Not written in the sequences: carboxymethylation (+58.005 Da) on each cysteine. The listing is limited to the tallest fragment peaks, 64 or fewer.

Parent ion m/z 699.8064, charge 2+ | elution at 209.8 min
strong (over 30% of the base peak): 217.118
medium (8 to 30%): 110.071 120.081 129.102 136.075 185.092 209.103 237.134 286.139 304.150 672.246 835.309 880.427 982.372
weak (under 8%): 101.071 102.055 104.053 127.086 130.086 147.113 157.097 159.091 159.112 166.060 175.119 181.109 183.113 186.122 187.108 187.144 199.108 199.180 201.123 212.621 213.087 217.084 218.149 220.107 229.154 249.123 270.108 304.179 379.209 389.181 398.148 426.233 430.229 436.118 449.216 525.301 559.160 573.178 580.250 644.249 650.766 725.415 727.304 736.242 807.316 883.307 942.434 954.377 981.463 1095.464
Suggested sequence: VHCCLYFISPT
Conf.: confident
Theoretical neutral mass: 1397.5996 Da; Bond coverage: 8 of 10; Measured neutral mass: 1397.598 Da; Stretches of unproven order: V1-H2, P10-T11
Ion assignments:
102.055: y1-H2O
110.071: imm H
120.081: imm F
136.075: imm Y
157.097: SP-CO internal
183.113: IS-H2O internal
185.092: SP internal
199.108: y2-H2O
201.123: IS internal
217.118: y2
237.134: b2
286.139: y3-H2O
304.150: y3
398.148: b3
436.118: CCL internal
559.160: b4
573.178: HCCL internal
644.249: a5
672.246: b5
807.316: a6
835.309: b6
954.377: a7
982.372: b7
1095.464: b8

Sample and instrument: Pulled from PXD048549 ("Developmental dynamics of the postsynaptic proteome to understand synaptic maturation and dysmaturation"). The study's record names Callithrix jacchus and Mus musculus. Experimental condition: health: normal; time: adult; extract: postsynaptic density fraction. Peptides were produced with trypsin as the protease. Instrument used: Q Exactive HF-X. Fragmentation used: HCD.